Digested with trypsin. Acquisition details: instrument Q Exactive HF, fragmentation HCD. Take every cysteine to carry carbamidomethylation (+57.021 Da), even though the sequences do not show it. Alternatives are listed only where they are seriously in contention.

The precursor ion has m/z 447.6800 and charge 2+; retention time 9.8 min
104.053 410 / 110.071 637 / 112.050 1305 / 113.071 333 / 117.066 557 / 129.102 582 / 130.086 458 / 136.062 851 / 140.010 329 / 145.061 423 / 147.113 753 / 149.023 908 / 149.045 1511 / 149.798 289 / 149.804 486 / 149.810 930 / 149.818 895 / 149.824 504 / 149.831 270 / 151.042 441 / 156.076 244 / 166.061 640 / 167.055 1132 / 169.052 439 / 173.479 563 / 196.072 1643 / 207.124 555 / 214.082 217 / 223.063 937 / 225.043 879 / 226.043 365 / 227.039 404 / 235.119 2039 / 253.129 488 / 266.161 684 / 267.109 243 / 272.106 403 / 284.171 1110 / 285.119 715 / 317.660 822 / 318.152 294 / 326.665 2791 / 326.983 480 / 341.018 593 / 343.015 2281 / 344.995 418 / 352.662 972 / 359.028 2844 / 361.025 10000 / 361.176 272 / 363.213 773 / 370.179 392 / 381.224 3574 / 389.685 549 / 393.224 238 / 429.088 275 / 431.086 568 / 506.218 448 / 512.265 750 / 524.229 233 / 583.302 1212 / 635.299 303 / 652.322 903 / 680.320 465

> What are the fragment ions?
147.113	y1
284.171	y2
381.224	y3
512.265	y4
583.302	y5
145.061	b2
129.102	y1-H2O
130.086	y1-NH3
266.161	y2-H2O
363.213	y3-H2O
652.322	y6-H3PO4
326.665	y6-H3PO4^2
370.179	y7-H3PO4^2
214.082	b3-H3PO4
285.119	b4-H3PO4
117.066	a2
104.053	imm M
110.071	imm H

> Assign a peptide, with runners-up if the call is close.
- GSS(+79.97)AMPHK [99%]

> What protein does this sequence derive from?
Adenylosuccinate lyase (purB, T0CNC5), residues 261 to 268.

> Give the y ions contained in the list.
y1, y2, y3, y4 and y5.

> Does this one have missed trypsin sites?
None.